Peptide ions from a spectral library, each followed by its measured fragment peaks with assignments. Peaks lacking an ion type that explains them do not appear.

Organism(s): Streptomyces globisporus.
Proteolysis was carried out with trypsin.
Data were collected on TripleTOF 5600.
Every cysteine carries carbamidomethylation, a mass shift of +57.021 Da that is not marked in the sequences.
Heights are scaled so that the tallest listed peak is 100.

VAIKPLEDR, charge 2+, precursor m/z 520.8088
[72.079, 24] Imm-V
[84.081, 24] Imm-K-NH3
[86.095, 42] Imm-L/I
[143.117, 22] a2
[171.115, 34] b2
[175.121, 36] y1
[284.201, 8] b3
[290.148, 32] y2
[379.211, 17] y6(2+)
[471.276, 10] y8(2+)
[612.301, 9] y5-NH3
[629.332, 100] y5
[757.409, 32] y6
[870.508, 21] y7
Confidence in the match: 99%

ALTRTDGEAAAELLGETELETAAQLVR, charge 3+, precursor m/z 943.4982
[86.095, 68] Imm-L/I
[175.117, 30] y1
[657.398, 32] y6
[758.457, 33] y7
[844.427, 21] b8
[887.496, 64] y8
[915.458, 25] b9
[986.504, 32] b10
[1000.568, 40] y9
[1057.521, 34] b11
[1057.564, 29] y20(2+)
[1129.617, 42] y10
[1186.583, 100] b12
[1230.672, 42] y11
[1299.647, 35] b13
[1359.736, 21] y12
[1412.726, 19] b14
[1416.739, 42] y13
Confidence in the match: 99%

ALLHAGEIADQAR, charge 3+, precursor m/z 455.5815
[86.095, 82] Imm-L/I
[157.132, 20] a2
[185.128, 12] b2
[246.154, 14] y2
[251.147, 11] int LH
[374.211, 32] y3
[489.246, 86] y4
[560.274, 29] y5
[560.285, 100] b11(2+)
[692.376, 91] b7
[805.462, 12] b8
[876.477, 11] b9
[930.461, 9] y9
Confidence in the match: 99%